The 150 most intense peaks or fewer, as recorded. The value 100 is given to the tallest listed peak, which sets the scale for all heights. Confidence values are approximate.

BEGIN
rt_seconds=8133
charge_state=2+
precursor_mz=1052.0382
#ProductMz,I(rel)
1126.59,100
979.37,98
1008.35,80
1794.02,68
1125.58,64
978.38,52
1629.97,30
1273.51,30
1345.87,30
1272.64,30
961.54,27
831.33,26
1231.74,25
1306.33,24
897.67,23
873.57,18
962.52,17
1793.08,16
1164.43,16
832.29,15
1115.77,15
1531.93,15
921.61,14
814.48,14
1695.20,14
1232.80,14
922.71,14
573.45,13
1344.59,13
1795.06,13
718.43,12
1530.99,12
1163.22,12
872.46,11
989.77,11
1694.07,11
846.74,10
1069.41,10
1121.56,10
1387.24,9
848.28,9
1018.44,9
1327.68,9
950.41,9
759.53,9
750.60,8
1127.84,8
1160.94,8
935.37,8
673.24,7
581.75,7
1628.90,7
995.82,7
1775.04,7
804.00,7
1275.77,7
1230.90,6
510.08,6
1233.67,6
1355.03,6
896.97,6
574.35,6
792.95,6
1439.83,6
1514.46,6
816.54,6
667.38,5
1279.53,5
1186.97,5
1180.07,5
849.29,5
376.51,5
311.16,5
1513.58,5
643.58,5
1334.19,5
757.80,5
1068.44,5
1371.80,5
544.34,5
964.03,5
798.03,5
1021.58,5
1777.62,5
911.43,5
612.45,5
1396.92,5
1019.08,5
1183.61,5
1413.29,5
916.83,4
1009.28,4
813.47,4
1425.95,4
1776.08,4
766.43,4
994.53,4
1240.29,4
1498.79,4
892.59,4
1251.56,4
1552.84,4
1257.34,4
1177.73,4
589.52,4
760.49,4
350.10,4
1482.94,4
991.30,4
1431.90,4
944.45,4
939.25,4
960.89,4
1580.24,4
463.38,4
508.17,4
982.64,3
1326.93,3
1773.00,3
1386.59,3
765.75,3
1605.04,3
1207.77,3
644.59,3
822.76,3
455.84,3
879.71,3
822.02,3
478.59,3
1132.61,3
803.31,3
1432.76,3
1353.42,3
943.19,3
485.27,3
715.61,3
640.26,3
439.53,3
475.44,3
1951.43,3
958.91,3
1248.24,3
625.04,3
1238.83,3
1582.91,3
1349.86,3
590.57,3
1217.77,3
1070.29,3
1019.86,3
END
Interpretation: DIFVNELFGPVLSVYVYE (0.99)
Mods: none
Chemical formula: C102H147N19O29
Theoretical neutral mass: 2102.0612 Da
Share of listed intensity explained: 31%
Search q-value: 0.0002
Source protein: Probable delta-1-pyrroline-5-carboxylate dehydrogenase (SPBC24C6.04, O74766)
Residues: 427-444
Neutral mass: 2102.062 Da
Order not fixed by the main ion series: D1-V4, N5-E6, Y17-E18
Interpreted peaks:
- 311.16: y2
- 475.44: b4
- 573.45: y4
- 574.35: y4 isotope
- 718.43: b6
- 759.53: y6
- 760.49: y6 isotope
- 813.47: b7-H2O
- 814.48: b7-NH3
- 831.33: b7
- 832.29: b7 isotope
- 872.46: y7
- 950.41: a8
- 961.54: b8-NH3
- 962.52: b8-NH3 isotope
- 978.38: b8
- 1018.44: b9-NH3
- 1068.44: y9
- 1125.58: y10
- 1132.61: b10
- 1231.74: b11
- 1232.80: b11 isotope
- 1272.64: y11
- 1327.68: b12-NH3
- 1344.59: b12
- 1431.90: b13
- 1432.76: b13 isotope
- 1530.99: b14
- 1628.90: y14
- 1694.07: b15
- 1695.20: b15 isotope
- 1775.04: b16-H2O
- 1776.08: b16-H2O isotope
- 1793.08: b16

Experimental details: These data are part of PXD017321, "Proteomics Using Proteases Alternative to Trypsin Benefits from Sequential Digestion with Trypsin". Source species: Schizosaccharomyces pombe OY26. Sample conditions: strain: oy26; material: whole cell lysate; extract: in-gel digest with AspN. Proteins were digested with Asp-N. Which instrument and fragmentation? LTQ Orbitrap Elite and CID. The fragment scans are low resolution (about ±0.5 m/z).